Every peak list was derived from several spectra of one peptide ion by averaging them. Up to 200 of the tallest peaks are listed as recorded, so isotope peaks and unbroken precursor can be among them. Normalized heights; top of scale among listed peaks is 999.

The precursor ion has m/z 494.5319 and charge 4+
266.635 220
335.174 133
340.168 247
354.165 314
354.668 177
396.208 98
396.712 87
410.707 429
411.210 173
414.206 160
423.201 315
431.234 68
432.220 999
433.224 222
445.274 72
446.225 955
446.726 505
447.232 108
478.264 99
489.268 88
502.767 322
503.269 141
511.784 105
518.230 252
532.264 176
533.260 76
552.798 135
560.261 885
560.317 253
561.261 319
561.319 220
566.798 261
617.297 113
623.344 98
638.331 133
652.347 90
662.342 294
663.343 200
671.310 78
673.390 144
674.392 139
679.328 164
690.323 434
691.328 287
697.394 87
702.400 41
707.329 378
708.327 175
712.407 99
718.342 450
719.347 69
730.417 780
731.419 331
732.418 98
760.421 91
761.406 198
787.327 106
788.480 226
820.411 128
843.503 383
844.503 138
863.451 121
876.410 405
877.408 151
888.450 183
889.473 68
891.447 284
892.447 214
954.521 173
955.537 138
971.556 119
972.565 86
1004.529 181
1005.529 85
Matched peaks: 335.174 (y3 +GMK), 432.220 (y4 +P), 560.317 (y5 +K), 673.390 (y6 +L), 730.417 (y7 +G), 843.503 (y8 +L), 971.556 (y9 +Q), 423.201 (b3 +RHE), 560.261 (b4 +H), 707.329 (b5 +F), 354.165 (b5^2), 820.411 (b6 +L), 410.707 (b6^2), 891.447 (b7 +A), 446.225 (b7^2), 1004.529 (b8 +L), 502.767 (b8^2), 566.798 (b9^2 +Q), 623.344 (b10^2 +L), 414.206 (y4-H2O), 954.521 (y9-NH3), 532.264 (a4), 679.328 (a5), 863.451 (a7), 445.274 (internal FLAL), 354.668 (b5^2 iso1), 411.210 (b6^2 iso1), 433.224 (y4 iso1), 446.726 (b7^2 iso1), 447.232 (b7^2 iso2), 503.269 (b8^2 iso1), 533.260 (a4 iso1), 561.261 (b4 iso1), 708.327 (b5 iso1), 731.419 (y7 iso1), 732.418 (y7 iso2), 844.503 (y8 iso1), 892.447 (b7 iso1), 955.537 (y9-NH3 iso1), 972.565 (y9 iso1), 1005.529 (b8 iso1)
First choice: RHEHFLALQLGLKPGMK
Assignment confidence: 0.99
Competing matches: none
Modified residues: none
Calculated monoisotopic mass: 1974.0986 Da

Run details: The sample analysed here came from Zea mays. How were the ions fragmented? By CID.